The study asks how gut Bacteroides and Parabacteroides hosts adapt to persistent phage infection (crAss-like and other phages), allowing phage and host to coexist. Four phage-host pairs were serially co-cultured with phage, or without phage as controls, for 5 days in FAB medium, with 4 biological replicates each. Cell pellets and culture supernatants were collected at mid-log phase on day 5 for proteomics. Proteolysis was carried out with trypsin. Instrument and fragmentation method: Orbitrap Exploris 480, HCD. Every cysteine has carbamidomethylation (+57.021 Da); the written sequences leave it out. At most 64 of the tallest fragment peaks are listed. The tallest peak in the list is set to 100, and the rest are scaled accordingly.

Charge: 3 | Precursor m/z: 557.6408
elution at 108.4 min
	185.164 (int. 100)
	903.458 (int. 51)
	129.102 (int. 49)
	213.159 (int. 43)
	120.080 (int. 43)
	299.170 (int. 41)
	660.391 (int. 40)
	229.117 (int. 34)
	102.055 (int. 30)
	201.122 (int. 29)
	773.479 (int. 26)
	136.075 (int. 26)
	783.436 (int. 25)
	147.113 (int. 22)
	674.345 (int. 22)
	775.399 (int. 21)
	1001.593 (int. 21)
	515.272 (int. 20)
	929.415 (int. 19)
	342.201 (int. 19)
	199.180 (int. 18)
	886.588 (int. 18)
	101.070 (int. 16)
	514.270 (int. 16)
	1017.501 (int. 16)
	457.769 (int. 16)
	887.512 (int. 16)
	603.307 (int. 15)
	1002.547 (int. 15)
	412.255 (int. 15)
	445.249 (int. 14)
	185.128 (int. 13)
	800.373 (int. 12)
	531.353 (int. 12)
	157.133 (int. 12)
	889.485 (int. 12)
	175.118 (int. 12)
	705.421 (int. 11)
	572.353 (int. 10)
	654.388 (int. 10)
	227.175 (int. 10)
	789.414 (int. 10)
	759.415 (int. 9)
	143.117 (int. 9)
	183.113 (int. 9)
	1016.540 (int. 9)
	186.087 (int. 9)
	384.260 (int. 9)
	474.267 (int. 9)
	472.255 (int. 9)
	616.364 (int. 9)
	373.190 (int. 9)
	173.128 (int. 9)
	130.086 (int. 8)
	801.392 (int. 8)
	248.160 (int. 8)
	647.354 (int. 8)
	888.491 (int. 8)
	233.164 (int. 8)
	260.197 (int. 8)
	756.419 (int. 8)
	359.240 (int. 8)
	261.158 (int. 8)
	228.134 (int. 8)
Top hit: GLRDVLELTAEDIAR
Conf.: 0.90
Formula: C71H123N21O25
Precursor error: +0.4 ppm
Matched intensity: 16%
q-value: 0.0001
Observed mass: 1669.901 Da
Order taken from the database: G1-L6, I13-A14
Marked peaks:
	185.164 (int. 100) unknown
	903.458 (int. 51) unknown
	129.102 (int. 49) unknown
	213.159 (int. 43) unknown
	120.080 (int. 43) unknown
	299.170 (int. 41) unknown
	660.391 (int. 40) unknown
	229.117 (int. 34) unknown
	102.055 (int. 30) imm E
	201.122 (int. 29) unknown
	773.479 (int. 26) unknown
	136.075 (int. 26) unknown
	783.436 (int. 25) b7
	147.113 (int. 22) unknown
	674.345 (int. 22) y6
	775.399 (int. 21) y7
	1001.593 (int. 21) unknown
	515.272 (int. 20) unknown
	929.415 (int. 19) unknown
	342.201 (int. 19) unknown
	199.180 (int. 18) unknown
	886.588 (int. 18) unknown
	101.070 (int. 16) unknown
	514.270 (int. 16) unknown
	1017.501 (int. 16) y9
	457.769 (int. 16) unknown
	887.512 (int. 16) unknown
	603.307 (int. 15) y5
	1002.547 (int. 15) unknown
	412.255 (int. 15) unknown
	445.249 (int. 14) unknown
	185.128 (int. 13) unknown
	800.373 (int. 12) unknown
	531.353 (int. 12) unknown
	157.133 (int. 12) unknown
	889.485 (int. 12) unknown
	175.118 (int. 12) y1
	705.421 (int. 11) unknown
	572.353 (int. 10) unknown
	654.388 (int. 10) b6
	227.175 (int. 10) unknown
	789.414 (int. 10) unknown
	759.415 (int. 9) unknown
	143.117 (int. 9) a2
	183.113 (int. 9) unknown
	1016.540 (int. 9) unknown
	186.087 (int. 9) unknown
	384.260 (int. 9) unknown
	474.267 (int. 9) y4
	472.255 (int. 9) unknown
	616.364 (int. 9) unknown
	373.190 (int. 9) unknown
	173.128 (int. 9) unknown
	130.086 (int. 8) unknown
	801.392 (int. 8) unknown
	248.160 (int. 8) unknown
	647.354 (int. 8) unknown
	888.491 (int. 8) y8
	233.164 (int. 8) unknown
	260.197 (int. 8) unknown
	756.419 (int. 8) unknown
	359.240 (int. 8) y3
	261.158 (int. 8) unknown
	228.134 (int. 8) unknown